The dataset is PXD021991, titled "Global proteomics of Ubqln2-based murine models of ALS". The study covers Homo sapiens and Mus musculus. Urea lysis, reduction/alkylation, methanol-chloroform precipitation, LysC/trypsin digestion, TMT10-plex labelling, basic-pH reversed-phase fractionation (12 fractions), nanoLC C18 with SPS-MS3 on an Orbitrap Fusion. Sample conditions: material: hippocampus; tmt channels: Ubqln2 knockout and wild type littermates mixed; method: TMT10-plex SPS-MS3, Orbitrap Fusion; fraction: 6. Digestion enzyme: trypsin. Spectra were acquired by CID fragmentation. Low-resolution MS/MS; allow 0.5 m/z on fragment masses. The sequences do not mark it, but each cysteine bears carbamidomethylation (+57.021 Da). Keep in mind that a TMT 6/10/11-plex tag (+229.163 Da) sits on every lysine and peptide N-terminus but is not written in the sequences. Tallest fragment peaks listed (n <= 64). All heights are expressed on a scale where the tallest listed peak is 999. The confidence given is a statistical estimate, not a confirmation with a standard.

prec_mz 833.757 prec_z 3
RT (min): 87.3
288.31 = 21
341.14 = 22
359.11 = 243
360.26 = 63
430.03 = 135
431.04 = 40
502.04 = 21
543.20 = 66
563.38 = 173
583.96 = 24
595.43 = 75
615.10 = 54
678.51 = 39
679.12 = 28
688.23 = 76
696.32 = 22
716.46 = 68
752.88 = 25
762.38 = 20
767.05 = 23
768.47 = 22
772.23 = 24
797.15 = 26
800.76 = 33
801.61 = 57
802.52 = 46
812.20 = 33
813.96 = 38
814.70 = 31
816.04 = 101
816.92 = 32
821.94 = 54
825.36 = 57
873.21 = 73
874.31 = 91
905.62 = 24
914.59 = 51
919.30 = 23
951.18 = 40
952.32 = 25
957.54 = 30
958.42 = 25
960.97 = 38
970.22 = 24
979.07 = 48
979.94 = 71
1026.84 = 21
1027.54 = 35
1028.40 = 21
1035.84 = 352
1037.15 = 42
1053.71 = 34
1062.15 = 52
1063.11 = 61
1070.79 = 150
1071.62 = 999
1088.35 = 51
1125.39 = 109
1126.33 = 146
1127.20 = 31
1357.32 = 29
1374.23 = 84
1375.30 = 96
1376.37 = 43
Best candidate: TDSSGPVSQTGQPAGDLELAPSR
Estimated confidence: fairly high
Monoisotopic mass: 2498.2452 Da | Bond coverage: 7 of 22 | Protein match: Rho guanine nucleotide exchange factor 26 (Arhgef26, D3YYY8) | Position in protein: 178-200 | Protein's organism: Mus musculus | Order not fixed by the main ion series: T1-D2, S3-V7, S8-Q9, T10-Q12, P13-E18, P21-R23
Fragment annotation:
288.31 = 21 = unassigned
341.14 = 22 = unassigned
359.11 = 243 = y3
360.26 = 63 = y3 isotope
430.03 = 135 = y4
431.04 = 40 = y4 isotope
502.04 = 21 = unassigned
543.20 = 66 = y5
563.38 = 173 = y11++
583.96 = 24 = unassigned
595.43 = 75 = unassigned
615.10 = 54 = unassigned
678.51 = 39 = unassigned
679.12 = 28 = unassigned
688.23 = 76 = unassigned
696.32 = 22 = unassigned
716.46 = 68 = unassigned
752.88 = 25 = unassigned
762.38 = 20 = unassigned
767.05 = 23 = unassigned
768.47 = 22 = unassigned
772.23 = 24 = unassigned
797.15 = 26 = unassigned
800.76 = 33 = unassigned
801.61 = 57 = unassigned
802.52 = 46 = unassigned
812.20 = 33 = unassigned
813.96 = 38 = y16++
814.70 = 31 = unassigned
816.04 = 101 = unassigned
816.92 = 32 = unassigned
821.94 = 54 = unassigned
825.36 = 57 = unassigned
873.21 = 73 = b7
874.31 = 91 = unassigned
905.62 = 24 = unassigned
914.59 = 51 = unassigned
919.30 = 23 = unassigned
951.18 = 40 = unassigned
952.32 = 25 = unassigned
957.54 = 30 = unassigned
958.42 = 25 = unassigned
960.97 = 38 = unassigned
970.22 = 24 = unassigned
979.07 = 48 = unassigned
979.94 = 71 = unassigned
1026.84 = 21 = unassigned
1027.54 = 35 = y21++
1028.40 = 21 = unassigned
1035.84 = 352 = b19++
1037.15 = 42 = unassigned
1053.71 = 34 = unassigned
1062.15 = 52 = unassigned
1063.11 = 61 = unassigned
1070.79 = 150 = b20++
1071.62 = 999 = unassigned
1088.35 = 51 = b9
1125.39 = 109 = y11
1126.33 = 146 = unassigned
1127.20 = 31 = unassigned
1357.32 = 29 = unassigned
1374.23 = 84 = b12
1375.30 = 96 = unassigned
1376.37 = 43 = unassigned